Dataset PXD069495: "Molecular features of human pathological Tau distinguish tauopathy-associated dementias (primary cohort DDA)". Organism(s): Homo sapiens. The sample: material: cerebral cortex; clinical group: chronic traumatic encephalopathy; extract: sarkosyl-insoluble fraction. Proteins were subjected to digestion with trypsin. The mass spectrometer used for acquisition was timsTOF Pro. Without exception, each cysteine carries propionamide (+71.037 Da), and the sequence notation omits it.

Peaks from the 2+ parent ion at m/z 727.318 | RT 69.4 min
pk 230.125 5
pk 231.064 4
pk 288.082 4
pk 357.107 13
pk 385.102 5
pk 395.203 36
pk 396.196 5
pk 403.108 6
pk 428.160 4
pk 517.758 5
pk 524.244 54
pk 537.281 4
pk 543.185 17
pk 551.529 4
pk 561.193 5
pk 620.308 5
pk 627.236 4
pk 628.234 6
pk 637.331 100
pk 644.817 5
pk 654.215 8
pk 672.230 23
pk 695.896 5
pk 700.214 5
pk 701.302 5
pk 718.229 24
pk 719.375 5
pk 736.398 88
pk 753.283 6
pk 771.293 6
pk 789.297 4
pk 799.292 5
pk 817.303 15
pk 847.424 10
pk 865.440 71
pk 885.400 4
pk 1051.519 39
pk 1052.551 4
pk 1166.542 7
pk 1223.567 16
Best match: DDGS[+27.9949]WEVIEGYR
Certainty: 90%
Mods: formylation on S4
Elemental formula: C63H88N16O24
Calculated mass: 1452.6157 Da
Matched intensity: 77%
Cleavages seen: 8 of 11
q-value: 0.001
Precursor neutral mass: 1452.621 Da
Stretches of unproven order: G10-R12
Labelled peaks: 288.082 b3+ | 385.102 b4-H2O+ | 395.203 y3+ | 403.108 b4+ | 524.244 y4+ | 620.308 y5-NH3+ | 637.331 y5+ | 700.214 b6-H2O+ | 718.229 b6+ | 719.375 y6-NH3+ | 736.398 y6+ | 799.292 b7-H2O+ | 817.303 b7+ | 847.424 y7-H2O+ | 865.440 y7+ | 1051.519 y8+ | 1166.542 y9+ | 1223.567 y10+